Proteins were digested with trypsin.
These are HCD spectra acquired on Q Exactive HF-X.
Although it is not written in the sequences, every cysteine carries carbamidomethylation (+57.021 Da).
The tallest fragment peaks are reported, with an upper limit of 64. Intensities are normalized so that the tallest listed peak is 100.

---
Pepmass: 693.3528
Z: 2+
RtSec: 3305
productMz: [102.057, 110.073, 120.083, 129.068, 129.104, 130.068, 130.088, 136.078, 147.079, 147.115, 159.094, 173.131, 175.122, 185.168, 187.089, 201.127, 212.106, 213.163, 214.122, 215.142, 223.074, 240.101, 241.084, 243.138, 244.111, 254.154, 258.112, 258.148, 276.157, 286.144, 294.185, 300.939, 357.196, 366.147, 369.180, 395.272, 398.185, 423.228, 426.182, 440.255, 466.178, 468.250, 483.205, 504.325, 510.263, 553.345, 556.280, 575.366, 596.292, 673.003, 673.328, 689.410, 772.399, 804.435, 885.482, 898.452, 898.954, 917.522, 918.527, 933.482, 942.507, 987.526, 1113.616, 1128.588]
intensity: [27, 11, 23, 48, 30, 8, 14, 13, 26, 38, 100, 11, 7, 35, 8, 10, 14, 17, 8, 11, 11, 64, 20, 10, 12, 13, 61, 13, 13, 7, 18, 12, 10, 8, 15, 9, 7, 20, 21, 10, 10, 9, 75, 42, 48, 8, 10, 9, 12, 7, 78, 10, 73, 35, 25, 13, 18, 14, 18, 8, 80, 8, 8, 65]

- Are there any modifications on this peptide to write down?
  No, there is none to report.

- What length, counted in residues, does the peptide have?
  Length: 11 residues.

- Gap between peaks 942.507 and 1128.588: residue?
  Delta = 186.081; match: tryptophan (W) (residue mass 186.079).

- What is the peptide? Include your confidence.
  - EQWGLVYSFEK (99%)

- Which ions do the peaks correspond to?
  147.12: y1 | 276.16: y2 | 423.23: y3 | 510.26: y4 | 673.33: y5 | 772.40: y6 | 885.48: y7 | 942.51: y8 | 1128.59: y9 | 258.11: b2 | 129.10: y1-H2O | 130.09: y1-NH3 | 258.15: y2-H2O | 556.28: y9-NH3++ | 240.10: b2-H2O | 241.08: b2-NH3 | 426.18: b3-H2O | 483.21: b4-H2O | 596.29: b5-H2O | 102.06: a1 | 185.17: internal LV-CO | 213.16: internal LV | 244.11: internal WG | 357.20: internal WGL | 120.08: immonium F | 136.08: immonium Y | 159.09: immonium W

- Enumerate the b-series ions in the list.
  b2.

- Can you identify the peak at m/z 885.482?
  The m/z 885.482 peak is y7, meaning the last 7 residues (LVYSFEK), charge 1+.

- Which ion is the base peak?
  m/z 159.094 = immonium W; the immonium ion of tryptophan.